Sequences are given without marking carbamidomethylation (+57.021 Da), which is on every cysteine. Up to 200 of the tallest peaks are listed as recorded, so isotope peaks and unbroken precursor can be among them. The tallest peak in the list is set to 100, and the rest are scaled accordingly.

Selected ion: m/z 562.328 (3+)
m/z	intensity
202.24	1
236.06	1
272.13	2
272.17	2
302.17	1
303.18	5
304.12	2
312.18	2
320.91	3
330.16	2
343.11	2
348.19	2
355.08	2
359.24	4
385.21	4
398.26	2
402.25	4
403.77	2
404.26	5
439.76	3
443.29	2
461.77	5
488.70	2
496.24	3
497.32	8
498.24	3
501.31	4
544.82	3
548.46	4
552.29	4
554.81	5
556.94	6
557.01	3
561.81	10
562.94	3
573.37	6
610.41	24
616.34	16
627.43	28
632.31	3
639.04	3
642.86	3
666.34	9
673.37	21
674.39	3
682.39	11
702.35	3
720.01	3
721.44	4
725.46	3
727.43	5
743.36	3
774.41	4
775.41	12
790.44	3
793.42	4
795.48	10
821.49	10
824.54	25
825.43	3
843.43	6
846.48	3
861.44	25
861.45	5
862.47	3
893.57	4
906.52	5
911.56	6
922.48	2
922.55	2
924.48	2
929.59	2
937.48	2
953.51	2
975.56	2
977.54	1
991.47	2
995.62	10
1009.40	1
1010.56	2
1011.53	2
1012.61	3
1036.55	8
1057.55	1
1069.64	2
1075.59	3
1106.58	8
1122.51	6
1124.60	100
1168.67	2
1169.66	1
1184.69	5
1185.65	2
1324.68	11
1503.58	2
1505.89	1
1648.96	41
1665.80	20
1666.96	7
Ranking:
* RLQVLK[hydroxyisobutyryl]STGDVVAGR: very likely
Matched intensity: 28%
Cleavages seen: 11 of 14
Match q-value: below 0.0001
Residues the ladder does not order: R1-Q3, G14-R15
Fragment assignments: y9 at 861.44 | b6 at 824.54 | b5 at 610.41 | y7 at 673.37 | y6 at 616.34 | b4 at 497.32 | b7 at 911.56 | y9-H2O at 843.43 | y3 at 303.18 | b13(2+) at 727.43 | b6-NH3(2+) at 404.26 | y5 at 501.31 | y4-NH3 at 385.21 | y4 at 402.25 | b7-H2O at 893.57 | y8 at 774.41 | y10 at 1075.59 | b8 at 1012.61 | b3 at 398.26 | b6-H2O(2+) at 403.77 | b9 at 1069.64 | y10-H2O at 1057.55

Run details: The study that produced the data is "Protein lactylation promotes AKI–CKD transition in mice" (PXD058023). In terms of species, the sample is from Mus musculus. Conditions of this sample: material: kidney. Enzyme used for proteolysis: trypsin. Analysis was carried out on timsTOF Pro. These are deconvoluted peaks, so an ion of higher charge, the precursor included, can appear at its 1+ m/z.